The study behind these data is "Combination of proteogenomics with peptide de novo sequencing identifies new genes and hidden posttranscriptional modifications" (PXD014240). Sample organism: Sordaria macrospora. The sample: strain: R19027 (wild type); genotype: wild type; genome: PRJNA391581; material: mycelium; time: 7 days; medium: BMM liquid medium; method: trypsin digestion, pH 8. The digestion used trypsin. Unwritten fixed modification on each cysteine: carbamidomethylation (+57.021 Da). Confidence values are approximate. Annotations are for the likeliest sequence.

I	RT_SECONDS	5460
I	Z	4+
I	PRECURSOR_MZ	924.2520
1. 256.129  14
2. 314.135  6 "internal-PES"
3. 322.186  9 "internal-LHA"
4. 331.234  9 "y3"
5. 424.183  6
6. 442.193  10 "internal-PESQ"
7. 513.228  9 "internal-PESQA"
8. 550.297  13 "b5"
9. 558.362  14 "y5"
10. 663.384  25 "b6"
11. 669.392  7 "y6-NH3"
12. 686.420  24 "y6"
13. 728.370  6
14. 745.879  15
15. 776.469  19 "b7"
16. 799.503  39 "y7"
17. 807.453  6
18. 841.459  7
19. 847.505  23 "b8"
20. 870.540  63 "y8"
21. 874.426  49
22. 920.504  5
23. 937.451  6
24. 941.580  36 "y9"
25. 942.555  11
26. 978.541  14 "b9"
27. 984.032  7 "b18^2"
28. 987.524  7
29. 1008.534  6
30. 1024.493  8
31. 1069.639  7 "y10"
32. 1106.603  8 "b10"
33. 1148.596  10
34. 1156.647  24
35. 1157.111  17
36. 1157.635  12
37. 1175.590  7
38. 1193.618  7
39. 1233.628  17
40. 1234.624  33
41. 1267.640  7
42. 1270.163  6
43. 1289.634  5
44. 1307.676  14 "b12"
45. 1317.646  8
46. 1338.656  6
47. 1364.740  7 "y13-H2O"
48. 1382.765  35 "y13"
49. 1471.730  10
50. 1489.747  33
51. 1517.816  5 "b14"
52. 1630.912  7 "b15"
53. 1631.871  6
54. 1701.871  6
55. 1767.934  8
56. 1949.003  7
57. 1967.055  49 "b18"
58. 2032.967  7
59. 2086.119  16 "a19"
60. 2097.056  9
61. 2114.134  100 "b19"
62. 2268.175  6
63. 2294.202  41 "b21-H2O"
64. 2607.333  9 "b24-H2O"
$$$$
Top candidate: VAEIHLLAMQSNPLLHAQFPTPESQAALQNLLAK
Probability correct: 99%
Monoisotopic mass: 3692.9712 Da
Matched intensity: 61%
Bonds covered: 19 of 33
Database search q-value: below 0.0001
Observed mass: 3692.979 Da